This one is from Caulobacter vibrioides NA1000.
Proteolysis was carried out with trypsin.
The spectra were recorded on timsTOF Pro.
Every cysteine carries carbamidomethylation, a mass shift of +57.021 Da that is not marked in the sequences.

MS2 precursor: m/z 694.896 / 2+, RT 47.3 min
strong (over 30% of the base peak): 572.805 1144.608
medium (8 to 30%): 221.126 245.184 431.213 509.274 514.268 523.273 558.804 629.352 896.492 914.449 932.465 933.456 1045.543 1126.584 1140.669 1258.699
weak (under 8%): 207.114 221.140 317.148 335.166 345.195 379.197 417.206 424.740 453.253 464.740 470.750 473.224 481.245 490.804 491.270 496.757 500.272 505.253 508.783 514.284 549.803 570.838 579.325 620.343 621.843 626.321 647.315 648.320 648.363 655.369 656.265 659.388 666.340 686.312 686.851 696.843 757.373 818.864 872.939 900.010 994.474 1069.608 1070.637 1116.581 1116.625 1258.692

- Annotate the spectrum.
  245.184: y2 +LL | 1140.669: y11 | 570.838: y11^2 | 647.315: b6 | 932.465: b9 +PST | 1045.543: b10 +L | 523.273: b10^2 | 1144.608: b11 +V | 572.805: b11^2 | 629.352: b12^2 +L | 473.224: b5-H2O | 914.449: b9-H2O | 514.268: b10-H2O^2 | 1126.584: b11-H2O | 620.343: b12-H2O^2 | 221.126: a2

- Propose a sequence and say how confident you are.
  {"TFAGNRPSTLVLL": "99%"}

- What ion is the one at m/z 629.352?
  The peak at m/z 629.352 is b12^2: the first 12 residues (TFAGNRPSTLVL), charge 2+.

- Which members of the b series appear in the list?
  b6, b9, b10, b11 and b12.

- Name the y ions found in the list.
  y2 and y11.